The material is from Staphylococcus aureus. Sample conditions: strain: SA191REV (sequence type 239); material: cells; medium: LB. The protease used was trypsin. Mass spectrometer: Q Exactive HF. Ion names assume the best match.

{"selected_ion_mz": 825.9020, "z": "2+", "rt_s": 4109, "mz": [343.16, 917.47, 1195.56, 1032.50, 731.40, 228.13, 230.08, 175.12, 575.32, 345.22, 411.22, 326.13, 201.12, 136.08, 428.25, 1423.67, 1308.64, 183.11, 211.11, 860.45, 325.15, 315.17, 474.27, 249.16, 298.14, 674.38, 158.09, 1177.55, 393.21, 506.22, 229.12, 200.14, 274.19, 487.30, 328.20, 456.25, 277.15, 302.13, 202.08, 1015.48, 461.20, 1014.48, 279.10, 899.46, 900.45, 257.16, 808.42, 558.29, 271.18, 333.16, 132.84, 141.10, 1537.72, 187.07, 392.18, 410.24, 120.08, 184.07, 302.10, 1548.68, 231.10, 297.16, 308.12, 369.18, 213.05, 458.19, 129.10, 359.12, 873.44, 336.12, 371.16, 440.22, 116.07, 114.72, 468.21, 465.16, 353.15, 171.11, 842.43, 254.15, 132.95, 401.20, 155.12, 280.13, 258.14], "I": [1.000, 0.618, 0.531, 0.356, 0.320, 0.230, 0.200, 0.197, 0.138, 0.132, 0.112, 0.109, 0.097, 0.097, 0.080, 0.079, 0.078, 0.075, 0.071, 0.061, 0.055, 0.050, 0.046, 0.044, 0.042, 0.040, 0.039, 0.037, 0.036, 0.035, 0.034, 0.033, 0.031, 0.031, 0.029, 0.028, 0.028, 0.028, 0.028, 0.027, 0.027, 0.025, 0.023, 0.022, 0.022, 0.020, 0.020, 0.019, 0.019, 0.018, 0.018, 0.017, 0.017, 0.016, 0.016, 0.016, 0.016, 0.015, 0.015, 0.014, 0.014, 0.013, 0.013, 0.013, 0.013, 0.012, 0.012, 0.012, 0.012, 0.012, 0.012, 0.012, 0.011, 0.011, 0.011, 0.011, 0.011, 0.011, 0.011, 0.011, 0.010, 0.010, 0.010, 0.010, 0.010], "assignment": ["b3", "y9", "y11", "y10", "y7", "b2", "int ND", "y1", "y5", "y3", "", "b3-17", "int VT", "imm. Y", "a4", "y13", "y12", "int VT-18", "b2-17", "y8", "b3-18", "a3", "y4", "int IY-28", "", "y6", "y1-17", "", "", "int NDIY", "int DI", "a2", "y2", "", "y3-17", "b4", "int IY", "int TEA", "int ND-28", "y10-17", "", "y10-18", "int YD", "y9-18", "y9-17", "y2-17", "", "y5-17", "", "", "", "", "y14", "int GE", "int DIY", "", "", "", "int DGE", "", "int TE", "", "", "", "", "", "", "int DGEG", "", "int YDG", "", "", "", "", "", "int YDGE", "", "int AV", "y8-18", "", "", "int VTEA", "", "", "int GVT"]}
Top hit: INDIYDGEGVTEAVR
Probability correct: 99%
Error: -0.1 ppm
Matched intensity: 89%
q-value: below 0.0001
Taxon: Staphylococcus aureus
Residues the ladder does not order: none